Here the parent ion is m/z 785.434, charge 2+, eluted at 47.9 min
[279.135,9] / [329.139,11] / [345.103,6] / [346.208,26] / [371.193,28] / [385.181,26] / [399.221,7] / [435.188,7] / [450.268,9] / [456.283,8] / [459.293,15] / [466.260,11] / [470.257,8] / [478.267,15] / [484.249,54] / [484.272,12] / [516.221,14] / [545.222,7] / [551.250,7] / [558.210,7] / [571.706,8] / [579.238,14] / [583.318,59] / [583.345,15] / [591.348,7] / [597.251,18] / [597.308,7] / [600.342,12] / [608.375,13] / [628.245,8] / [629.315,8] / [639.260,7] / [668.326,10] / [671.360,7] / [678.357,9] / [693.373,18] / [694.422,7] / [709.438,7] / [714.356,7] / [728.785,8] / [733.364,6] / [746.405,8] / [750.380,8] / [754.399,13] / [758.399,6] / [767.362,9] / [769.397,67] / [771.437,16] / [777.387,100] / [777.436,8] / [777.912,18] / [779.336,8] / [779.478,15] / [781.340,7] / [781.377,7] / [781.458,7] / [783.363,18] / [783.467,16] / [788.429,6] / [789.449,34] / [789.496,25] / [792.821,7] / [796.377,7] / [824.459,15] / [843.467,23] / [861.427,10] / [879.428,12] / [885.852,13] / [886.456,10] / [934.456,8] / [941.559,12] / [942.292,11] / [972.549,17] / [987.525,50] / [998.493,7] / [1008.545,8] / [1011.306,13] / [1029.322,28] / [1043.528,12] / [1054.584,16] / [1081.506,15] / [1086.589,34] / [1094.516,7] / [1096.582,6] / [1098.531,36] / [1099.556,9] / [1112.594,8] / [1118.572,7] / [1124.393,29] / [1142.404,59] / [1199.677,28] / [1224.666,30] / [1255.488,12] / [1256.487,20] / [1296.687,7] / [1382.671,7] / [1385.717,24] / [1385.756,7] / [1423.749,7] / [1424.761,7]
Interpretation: AIGELVYDHLIAQK (prob. 99%)
Monoisotopic mass: 1568.8562 Da
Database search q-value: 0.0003
Protein: Sister-chromatid cohesion protein 3 (SCC3, O82265)
Order not fixed by the main ion series: A1-I2, G3-E4, A12-Q13
Interpreted peaks: 346.208 y3, 371.193 b4, 399.221 int GELV, 456.283 a5, 459.293 y4, 466.260 b5-H2O, 484.272 b5, 583.345 b6, 600.342 y10(2+), 693.373 y12(2+), 709.438 y6, 746.405 b7, 824.459 y7, 861.427 b8, 987.525 y8, 998.493 b9, 1086.589 y9, 1199.677 y10, 1224.666 b11, 1385.756 y12, 1423.749 b13, 1424.761 b13 13C

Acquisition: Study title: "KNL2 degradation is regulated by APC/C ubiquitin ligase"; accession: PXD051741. Sample from Arabidopsis thaliana. Recorded for this sample: extract: IgG bead affinity purification, in-gel tryptic digest. The peptides result from digestion with trypsin. Analysis was carried out on maXis.